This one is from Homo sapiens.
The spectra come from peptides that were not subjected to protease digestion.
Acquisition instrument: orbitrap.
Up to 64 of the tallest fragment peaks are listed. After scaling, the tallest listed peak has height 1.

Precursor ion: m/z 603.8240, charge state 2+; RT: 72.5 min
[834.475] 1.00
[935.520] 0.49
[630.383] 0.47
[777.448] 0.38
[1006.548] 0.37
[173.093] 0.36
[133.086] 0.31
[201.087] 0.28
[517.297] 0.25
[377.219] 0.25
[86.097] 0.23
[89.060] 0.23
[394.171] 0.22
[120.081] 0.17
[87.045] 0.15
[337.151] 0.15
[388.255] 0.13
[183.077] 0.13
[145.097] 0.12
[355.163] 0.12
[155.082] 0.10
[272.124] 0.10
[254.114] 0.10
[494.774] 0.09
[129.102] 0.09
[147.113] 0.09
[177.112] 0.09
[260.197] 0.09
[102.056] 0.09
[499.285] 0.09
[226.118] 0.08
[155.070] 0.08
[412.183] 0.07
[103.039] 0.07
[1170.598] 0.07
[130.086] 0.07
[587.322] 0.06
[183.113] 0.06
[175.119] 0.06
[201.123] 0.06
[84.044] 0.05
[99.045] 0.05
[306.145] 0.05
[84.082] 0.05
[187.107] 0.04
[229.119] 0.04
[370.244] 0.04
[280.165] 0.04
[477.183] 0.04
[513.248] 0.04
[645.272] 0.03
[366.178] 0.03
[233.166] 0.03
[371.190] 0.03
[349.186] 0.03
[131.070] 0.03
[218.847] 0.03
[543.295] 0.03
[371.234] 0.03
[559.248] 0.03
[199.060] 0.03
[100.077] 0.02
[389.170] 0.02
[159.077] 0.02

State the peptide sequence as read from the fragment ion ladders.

For the precursor at m/z 603.8240 in charge state 2+, the neutral mass is 1205.633 Da.

We read the y series from the C-terminus, starting from water plus a proton (19.018):
y1 147.113: +128.095 = K
y2 260.197: +113.084 = L/I
y3 388.255: +128.058 = Q
y4 517.297: +129.042 = E
y5 630.383: +113.086 = L/I
y6 777.448: +147.065 = F
y7 834.475: +57.027 = G
y8 935.520: +101.045 = T
y9 1006.548: +71.028 = A
Interval from the last y ion to the full peptide (MH+): 200.09 = tentatively A + E, order unknown

b series | from N-terminus | start H+ (1.007):
b2 201.087: +200.080 = tentatively A + E, or C + P, order unknown
b3 272.124: +71.037 = A

So far the sequence reads [200.080 Da]ATGFLEQLK, with masses in place of the unread parts. Mass does not tell L from I, so L stands for either.

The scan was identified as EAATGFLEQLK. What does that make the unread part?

200.080 Da is EA, whose residues add up to 200.080.
Calculated mass 1205.629 Da; observed 1205.633 Da.

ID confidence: 0.99
Annotation: 84.044 [immonium E-H2O], 84.082 [immonium K-NH3], 86.097 [immonium L/I], 102.056 [a1], 120.081 [immonium F], 129.102 [y1-H2O], 130.086 [y1-NH3], 147.113 [y1], 159.077 [TG internal], 173.093 [a2], 183.077 [b2-H2O], 201.087 [b2], 254.114 [b3-H2O], 260.197 [y2], 272.124 [b3], 306.145 [TGF internal], 355.163 [b4-H2O], 370.244 [y3-H2O], 371.190 [LEQ internal], 371.234 [y3-NH3], 388.255 [y3], 412.183 [b5-H2O], 494.774 [y9-H2O 2+], 499.285 [y4-H2O], 517.297 [y4], 559.248 [b6-H2O], 630.383 [y5], 777.448 [y6], 834.475 [y7], 935.520 [y8], 1006.548 [y9]